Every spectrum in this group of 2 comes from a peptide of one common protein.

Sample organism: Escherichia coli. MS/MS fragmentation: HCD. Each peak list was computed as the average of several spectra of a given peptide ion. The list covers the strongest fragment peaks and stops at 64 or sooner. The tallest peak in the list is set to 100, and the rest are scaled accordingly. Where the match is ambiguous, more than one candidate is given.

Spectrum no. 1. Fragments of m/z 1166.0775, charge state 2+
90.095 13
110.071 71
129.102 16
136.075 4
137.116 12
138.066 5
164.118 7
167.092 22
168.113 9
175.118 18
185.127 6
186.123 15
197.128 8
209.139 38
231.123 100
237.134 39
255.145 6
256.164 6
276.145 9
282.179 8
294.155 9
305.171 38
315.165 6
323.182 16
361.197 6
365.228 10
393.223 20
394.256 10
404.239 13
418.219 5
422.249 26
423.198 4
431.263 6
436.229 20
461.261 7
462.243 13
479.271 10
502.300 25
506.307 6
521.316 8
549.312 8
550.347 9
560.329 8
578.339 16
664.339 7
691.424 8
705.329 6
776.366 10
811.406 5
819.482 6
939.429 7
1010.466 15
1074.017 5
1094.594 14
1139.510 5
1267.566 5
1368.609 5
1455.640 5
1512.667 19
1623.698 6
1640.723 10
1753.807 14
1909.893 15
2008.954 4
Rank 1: GKHVGVLQGSTQEAYANETWR, probability 99%
Annotation:
ion	m/z
y1	175.12
y2	361.20
y3	462.24
y5	705.33
y6	776.37
y7	939.43
y8	1010.47
y9	1139.51
y10	1267.57
y11	1368.61
y12	1455.64
y13	1512.67
y14	1640.72
y15	1753.81
y17	1909.89
y18	2008.95
b2	186.12
b3	323.18
b4	422.25
b5	479.27
b6	578.34
b7	691.42
b8	819.48
y14-NH3	1623.70
b2-H2O	168.11
b3-H2O	305.17
b4-H2O	404.24
b5-H2O	461.26
b6-H2O	560.33
a4	394.26
a6	550.35
int(HV-CO)	209.14
int(HV)	237.13
int(VGV)	256.16
int(HVG)	294.16
int(KHV)	365.23
int(HVGV)	393.22
H immonium	110.07
Y immonium	136.08

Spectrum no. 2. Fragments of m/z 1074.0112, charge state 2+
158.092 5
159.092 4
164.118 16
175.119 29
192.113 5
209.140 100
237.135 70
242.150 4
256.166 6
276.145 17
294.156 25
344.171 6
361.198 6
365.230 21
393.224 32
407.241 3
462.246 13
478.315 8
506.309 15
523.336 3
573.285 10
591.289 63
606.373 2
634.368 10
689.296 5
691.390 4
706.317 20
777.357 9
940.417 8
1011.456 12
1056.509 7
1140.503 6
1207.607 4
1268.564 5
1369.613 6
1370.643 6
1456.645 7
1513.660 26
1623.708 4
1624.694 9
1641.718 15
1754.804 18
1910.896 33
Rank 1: HVGVLQGSTQEAYAN(+0.98)ETWR, probability 99%
Annotation:
ion	m/z
y1	175.12
y2	361.20
y3	462.25
y4	591.29
y5	706.32
y6	777.36
y7	940.42
y8	1011.46
y9	1140.50
y10	1268.56
y11	1369.61
y12	1456.65
y13	1513.66
y14	1641.72
y15	1754.80
y17	1910.90
b2	237.14
b3	294.16
b4	393.22
b5	506.31
b6	634.37
b7	691.39
b12	1207.61
y1-NH3	158.09
y2-NH3	344.17
y4-H2O	573.29
y5-NH3	689.30
y14-H2O	1623.71
y14-NH3	1624.69
b3-H2O	276.15
a2	209.14
a4	365.23
a5	478.32
a6	606.37
int(LQ)	242.15
int(VGV)	256.17
W immonium	159.09

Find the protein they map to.
Lysine/arginine/ornithine-binding periplasmic protein (argT, P09551).

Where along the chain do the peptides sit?
GKHVGVLQGSTQEAYANETWR (133-153), HVGVLQGSTQEAYANETWR (135-153).

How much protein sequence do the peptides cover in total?
21 of 260 residues, which is 8%.